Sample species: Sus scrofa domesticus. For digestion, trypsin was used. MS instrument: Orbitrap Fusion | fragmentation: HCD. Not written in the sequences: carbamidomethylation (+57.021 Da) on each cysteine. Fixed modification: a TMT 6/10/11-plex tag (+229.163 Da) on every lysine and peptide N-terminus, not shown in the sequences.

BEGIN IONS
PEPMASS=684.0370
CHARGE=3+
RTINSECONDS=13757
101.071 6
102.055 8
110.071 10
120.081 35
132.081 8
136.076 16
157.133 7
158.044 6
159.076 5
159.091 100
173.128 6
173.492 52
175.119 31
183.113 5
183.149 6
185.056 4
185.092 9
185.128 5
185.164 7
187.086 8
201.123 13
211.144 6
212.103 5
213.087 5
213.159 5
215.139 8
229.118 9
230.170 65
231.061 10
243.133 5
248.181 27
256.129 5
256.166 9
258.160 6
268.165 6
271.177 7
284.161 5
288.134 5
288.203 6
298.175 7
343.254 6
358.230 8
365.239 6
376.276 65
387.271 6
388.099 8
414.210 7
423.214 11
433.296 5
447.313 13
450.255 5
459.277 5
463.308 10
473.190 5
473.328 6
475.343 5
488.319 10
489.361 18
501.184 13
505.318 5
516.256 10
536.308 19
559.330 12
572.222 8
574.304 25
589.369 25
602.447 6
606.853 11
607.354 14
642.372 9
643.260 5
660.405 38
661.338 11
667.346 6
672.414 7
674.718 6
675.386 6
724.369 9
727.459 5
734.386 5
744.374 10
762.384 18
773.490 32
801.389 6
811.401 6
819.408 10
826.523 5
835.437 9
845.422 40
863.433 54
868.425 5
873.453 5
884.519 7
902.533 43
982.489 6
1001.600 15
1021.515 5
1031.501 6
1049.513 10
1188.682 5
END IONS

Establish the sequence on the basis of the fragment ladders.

The neutral mass of the precursor (m/z 684.0370, 3+) is 2049.089 Da.

The y series goes from the C-terminus, and its starting value is water plus a proton (19.018):
y1 175.119: +156.101 = R
y2 288.203: +113.084 = L/I
y3 387.271: +99.068 = V
y4 488.319: +101.048 = T
y5 589.369: +101.050 = T
y6 660.405: +71.036 = A
y7 773.490: +113.085 = L/I
y8 902.533: +129.043 = E
y9 1001.600: +99.067 = V
MH+ minus the last y ion: 1048.50 = a gap, left open

From a start of one proton (1.007), the b ions read from the N-terminal end:
b1 358.230: +357.223 = Q with the terminal +229.16
b2 459.277: +101.047 = T
b3 574.304: +115.027 = D
b4 661.338: +87.034 = S
b5 762.384: +101.046 = T
b6 863.433: +101.049 = T
b7 1049.513: +186.080 = W

Peptide: QTDSTTWVELATTVIR | calculated mass: 2049.095 Da. The mass differences alone cannot distinguish L from I.

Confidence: very high, 99%
Peak identities: 175.119 (y1), 288.203 (y2), 387.271 (y3), 488.319 (y4), 589.369 (y5), 660.405 (y6), 773.490 (y7), 902.533 (y8), 1001.600 (y9), 358.230 (b1), 459.277 (b2), 574.304 (b3), 661.338 (b4), 762.384 (b5), 863.433 (b6), 1049.513 (b7), 271.177 (y2-NH3), 884.519 (y8-H2O), 744.374 (b5-H2O), 845.422 (b6-H2O), 1031.501 (b7-H2O), 734.386 (a5), 835.437 (a6), 1021.515 (a7), 101.071 (Imm-Q), 102.055 (Imm-E), 159.091 (Imm-W), 230.170 (cleaved tag)